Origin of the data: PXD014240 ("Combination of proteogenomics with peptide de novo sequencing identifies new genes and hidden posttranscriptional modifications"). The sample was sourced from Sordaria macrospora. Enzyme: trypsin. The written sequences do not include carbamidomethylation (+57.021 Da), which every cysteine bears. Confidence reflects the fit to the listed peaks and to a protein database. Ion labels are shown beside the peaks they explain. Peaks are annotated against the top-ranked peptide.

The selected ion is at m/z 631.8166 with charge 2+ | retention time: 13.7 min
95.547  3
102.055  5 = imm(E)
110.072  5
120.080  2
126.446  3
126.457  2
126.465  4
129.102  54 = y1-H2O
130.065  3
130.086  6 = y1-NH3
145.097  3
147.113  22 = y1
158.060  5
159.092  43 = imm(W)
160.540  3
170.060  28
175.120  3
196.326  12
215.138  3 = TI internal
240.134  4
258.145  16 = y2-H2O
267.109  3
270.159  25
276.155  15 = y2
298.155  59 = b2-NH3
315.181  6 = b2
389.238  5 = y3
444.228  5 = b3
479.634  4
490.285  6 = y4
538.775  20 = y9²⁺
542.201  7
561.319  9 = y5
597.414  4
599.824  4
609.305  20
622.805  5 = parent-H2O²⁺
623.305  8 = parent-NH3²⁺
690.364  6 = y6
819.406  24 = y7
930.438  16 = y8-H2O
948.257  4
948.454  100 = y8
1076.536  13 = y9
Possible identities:
1. WKEEEATIEK: secure, 99%
PTMs: none
Molecular formula: C56H87N13O20
Calculated monoisotopic mass: 1261.6190 Da
Precursor error: -0.3 ppm
Bond coverage: 9 of 9
Protein: Obg-like ATPase 1 (SMACR_04940, A0A8S8ZFH1)
Location: 389-398
Observed mass: 1261.619 Da
Termini: one end was not made by the enzyme
Residues whose order the peaks leave open: none